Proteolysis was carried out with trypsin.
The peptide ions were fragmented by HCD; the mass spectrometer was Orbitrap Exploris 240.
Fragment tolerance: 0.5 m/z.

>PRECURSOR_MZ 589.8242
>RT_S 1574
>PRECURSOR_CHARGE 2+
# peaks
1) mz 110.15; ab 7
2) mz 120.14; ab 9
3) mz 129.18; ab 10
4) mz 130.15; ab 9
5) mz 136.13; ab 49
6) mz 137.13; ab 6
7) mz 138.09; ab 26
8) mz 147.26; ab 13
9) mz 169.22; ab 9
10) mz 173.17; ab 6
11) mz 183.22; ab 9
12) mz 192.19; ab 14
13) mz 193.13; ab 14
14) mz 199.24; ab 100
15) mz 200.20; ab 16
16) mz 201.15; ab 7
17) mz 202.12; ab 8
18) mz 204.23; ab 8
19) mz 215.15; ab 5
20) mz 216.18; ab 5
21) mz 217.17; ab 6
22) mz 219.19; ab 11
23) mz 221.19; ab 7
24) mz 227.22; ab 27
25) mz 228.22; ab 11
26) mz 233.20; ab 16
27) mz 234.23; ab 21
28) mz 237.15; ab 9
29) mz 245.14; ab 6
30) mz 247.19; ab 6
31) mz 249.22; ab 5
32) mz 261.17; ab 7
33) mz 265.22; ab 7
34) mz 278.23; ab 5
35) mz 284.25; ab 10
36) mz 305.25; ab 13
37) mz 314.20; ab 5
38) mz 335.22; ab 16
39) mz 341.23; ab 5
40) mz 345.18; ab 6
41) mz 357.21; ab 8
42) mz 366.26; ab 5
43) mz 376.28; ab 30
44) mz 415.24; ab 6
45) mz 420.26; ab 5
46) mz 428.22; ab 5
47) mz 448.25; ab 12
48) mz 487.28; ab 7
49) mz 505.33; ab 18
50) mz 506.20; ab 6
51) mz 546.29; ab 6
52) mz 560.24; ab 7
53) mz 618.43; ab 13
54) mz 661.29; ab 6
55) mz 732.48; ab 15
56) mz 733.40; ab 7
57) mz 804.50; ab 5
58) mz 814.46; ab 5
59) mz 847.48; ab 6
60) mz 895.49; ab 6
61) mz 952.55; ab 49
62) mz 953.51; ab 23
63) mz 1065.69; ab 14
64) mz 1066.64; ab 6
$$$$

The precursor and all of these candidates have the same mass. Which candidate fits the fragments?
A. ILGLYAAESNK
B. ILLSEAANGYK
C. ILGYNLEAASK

It's C: ILGYNLEAASK. The matched b and y ions number 9 for A, 6 for B and 14 for C.

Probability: 99%
Marked peaks:
y1-H2O	129.18
imm Y	136.13
y1	147.26
a2	199.24
y2-H2O	216.18
y2-NH3	217.17
b2	227.22
y2	234.23
b3	284.25
y3	305.25
y4	376.28
y8^2	448.25
y5-H2O	487.28
y5	505.33
y5 isotope	506.20
y6	618.43
y7	732.48
y7 isotope	733.40
y8	895.49
y9	952.55
y9 isotope	953.51
y10	1065.69
y10 isotope	1066.64